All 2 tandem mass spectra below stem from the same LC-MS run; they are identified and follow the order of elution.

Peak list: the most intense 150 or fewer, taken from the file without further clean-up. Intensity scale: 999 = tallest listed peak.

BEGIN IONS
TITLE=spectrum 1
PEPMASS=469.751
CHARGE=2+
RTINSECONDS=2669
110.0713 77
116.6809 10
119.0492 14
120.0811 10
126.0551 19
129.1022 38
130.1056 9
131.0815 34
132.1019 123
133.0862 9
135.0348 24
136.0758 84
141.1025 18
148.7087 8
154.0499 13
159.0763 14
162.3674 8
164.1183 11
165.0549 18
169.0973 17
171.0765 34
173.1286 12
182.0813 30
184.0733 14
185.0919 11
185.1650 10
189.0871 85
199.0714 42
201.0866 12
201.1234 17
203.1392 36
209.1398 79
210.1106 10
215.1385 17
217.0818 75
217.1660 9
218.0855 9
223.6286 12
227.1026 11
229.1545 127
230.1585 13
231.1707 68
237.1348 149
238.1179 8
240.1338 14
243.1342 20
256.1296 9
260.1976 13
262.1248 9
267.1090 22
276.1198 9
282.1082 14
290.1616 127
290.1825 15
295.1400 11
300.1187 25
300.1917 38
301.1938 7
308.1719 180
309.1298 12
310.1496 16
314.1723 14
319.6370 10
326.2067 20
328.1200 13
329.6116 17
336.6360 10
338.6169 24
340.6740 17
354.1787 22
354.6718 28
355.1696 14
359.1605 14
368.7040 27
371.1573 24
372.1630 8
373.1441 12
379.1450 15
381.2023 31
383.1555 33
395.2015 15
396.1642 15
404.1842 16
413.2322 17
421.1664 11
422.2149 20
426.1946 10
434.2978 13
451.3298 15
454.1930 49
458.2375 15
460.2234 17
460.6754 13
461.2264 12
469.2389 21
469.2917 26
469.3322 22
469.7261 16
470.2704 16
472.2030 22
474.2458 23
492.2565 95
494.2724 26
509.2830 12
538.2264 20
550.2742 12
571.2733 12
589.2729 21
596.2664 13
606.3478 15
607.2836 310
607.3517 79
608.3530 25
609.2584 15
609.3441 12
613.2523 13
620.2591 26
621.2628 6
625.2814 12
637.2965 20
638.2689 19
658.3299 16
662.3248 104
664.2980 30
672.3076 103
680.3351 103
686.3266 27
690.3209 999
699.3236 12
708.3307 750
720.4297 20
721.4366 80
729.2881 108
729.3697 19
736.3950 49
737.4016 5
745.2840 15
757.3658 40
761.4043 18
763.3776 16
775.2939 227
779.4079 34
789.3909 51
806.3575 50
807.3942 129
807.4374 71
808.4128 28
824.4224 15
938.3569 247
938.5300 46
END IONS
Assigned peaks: y1 (132.10) | y2 (231.17) | b2 (237.13) | b3 (308.17) | b5 (492.26) | b6 (607.28) | b7 (708.33) | b7^2 (354.67) | b8 (807.39) | b3-H2O (290.16) | b5-H2O (474.25) | b6-H2O (589.27) | b6-H2O^2 (295.14) | b7-H2O (690.32) | b8-H2O (789.39) | b8-H2O^2 (395.20) | a2 (209.14) | a7 (680.34) | a8 (779.41) | internal AP-CO (141.10) | internal AP (169.10) | internal TV-CO (173.13) | internal PS (185.09) | internal DT-CO (189.09) | internal DT-H2O (199.07) | internal TV (201.12) | internal DT (217.08) | internal APS-H2O (238.12) | internal APS (256.13) | internal PSD-H2O (282.11) | internal PSD (300.12) | internal APSD (371.16) | immonium H (110.07) | internal DT isotope (218.09) | internal APSD isotope (372.16)
Peptide call: HVAPSDTVL
P(correct): 95%
Alternatives: -
From protein: RNA polymerase-associated protein CTR9 homolog (CTR9, Q6PD62)

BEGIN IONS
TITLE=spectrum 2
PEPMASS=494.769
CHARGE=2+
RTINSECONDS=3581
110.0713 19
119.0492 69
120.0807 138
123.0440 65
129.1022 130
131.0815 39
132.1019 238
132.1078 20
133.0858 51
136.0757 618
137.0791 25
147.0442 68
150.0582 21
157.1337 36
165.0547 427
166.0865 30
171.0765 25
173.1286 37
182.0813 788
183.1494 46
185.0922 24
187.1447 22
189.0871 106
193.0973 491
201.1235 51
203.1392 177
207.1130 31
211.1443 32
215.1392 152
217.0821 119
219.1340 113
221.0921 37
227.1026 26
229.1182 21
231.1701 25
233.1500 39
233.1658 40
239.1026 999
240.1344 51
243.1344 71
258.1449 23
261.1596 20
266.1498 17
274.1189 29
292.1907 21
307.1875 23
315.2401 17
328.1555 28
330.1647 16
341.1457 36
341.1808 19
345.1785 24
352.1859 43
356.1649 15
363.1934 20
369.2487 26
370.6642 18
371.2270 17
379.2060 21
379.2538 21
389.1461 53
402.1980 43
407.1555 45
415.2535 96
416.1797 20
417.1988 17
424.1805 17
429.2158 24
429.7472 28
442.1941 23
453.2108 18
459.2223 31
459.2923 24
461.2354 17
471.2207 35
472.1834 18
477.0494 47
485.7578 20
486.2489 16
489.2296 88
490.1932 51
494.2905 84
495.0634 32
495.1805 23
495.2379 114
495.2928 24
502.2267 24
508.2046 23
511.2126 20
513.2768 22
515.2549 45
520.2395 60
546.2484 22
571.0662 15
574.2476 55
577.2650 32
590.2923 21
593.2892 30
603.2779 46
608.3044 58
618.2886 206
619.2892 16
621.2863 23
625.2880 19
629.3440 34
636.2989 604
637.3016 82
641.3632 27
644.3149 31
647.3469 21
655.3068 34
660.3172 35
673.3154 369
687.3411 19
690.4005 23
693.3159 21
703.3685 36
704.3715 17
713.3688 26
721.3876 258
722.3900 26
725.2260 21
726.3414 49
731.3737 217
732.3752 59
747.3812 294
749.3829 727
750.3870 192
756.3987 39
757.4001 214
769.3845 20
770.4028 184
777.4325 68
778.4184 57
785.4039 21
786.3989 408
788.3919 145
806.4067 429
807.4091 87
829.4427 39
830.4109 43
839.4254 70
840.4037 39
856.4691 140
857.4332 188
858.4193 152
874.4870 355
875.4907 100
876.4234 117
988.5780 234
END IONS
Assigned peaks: y1 (132.10) | y2 (203.14) | b2 (258.14) | b4 (459.22) | b5 (574.25) | b6 (673.32) | b7 (786.40) | b8 (857.43) | b2-H2O (240.13) | b4-NH3 (442.19) | b6-H2O (655.31) | b6-H2O^2 (328.16) | b8-H2O (839.43) | b8-NH3 (840.40) | a5 (546.25) | a8 (829.44)
Peptide call: KENSDVIAL
P(correct): 90%
Alternatives: -
From protein: CAP-Gly domain-containing linker protein 1 (CLIP1, P30622)
Probably co-isolated: KTDGSFIGY, 2+, precursor 494.24. Ions: y1 (182.08) | y2 (239.10) | b3 (345.18) | y3 (352.19) | b4 (402.20) | b5 (489.23) | b6 (636.30) | b7 (749.38) | b8 (806.41)

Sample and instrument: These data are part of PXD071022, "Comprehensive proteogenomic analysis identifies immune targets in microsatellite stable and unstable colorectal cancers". The sample material stems from Homo sapiens. Experimental condition: material: primary tumor tissue (large intestine); clinical group: colorectal adenocarcinoma; extract: HLA class I peptides (W6/32 immunoprecipitation). No protease was added before measurement. Instrument of acquisition: Orbitrap Ascend.